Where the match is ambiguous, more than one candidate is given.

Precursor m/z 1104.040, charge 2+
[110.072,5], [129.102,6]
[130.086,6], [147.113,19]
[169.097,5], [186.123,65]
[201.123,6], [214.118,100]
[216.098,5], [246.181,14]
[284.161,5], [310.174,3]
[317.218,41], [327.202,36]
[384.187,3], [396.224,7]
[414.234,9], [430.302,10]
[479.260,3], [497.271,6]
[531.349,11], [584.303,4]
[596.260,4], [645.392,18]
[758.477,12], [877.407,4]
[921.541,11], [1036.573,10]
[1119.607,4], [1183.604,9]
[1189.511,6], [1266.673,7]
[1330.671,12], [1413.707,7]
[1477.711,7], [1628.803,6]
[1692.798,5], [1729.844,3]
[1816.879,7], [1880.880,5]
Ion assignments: 147.113 [y1+] | 246.181 [y2+] | 317.218 [y3+] | 430.302 [y4+] | 531.349 [y5+] | 645.392 [y6+] | 758.477 [y7+] | 921.541 [y8+] | 1036.573 [y9+] | 1183.604 [y10+] | 1330.671 [y11+] | 1477.711 [y12+] | 1692.798 [y14+] | 1880.880 [y16+] | 214.118 [b2+] | 327.202 [b3+] | 414.234 [b4+] | 877.407 [b8+] | 129.102 [y1-H2O+] | 130.086 [y1-NH3+] | 1119.607 [y10-CH4SO+] | 1266.673 [y11-CH4SO+] | 1413.707 [y12-CH4SO+] | 1628.803 [y14-CH4SO+] | 1729.844 [y15-CH4SO+] | 1816.879 [y16-CH4SO+] | 310.174 [b3-NH3+] | 396.224 [b4-H2O+] | 497.271 [b5-H2O+] | 584.303 [b6-H2O+] | 186.123 [a2+] | 201.123 [internal IS] | 216.098 [internal SQ]
Proposed peptide: NVISTSQM[Oxidation]FM[Oxidation]DYLNTIAVK
Estimated confidence: 0.99
Alternatives: none
Mods: oxidation on M8 and oxidation on M10; Calculated monoisotopic mass: 2206.0650 Da; Explained intensity: 94%; Cleavages seen: 16 of 18; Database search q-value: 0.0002; Neutral mass: 2206.065 Da; Order taken from the database: N1-V2, S6-Q7

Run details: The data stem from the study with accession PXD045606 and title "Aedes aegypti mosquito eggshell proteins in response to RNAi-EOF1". The origin of the sample is Aedes aegypti aegypti. Sample details: material: eggshell from mature ovarian follicles; extract: 6 M guanidine hydrochloride extraction, gel band; time: 4 days after blood meal. The proteins underwent trypsin digestion. For these measurements the instrument was Q Exactive Plus.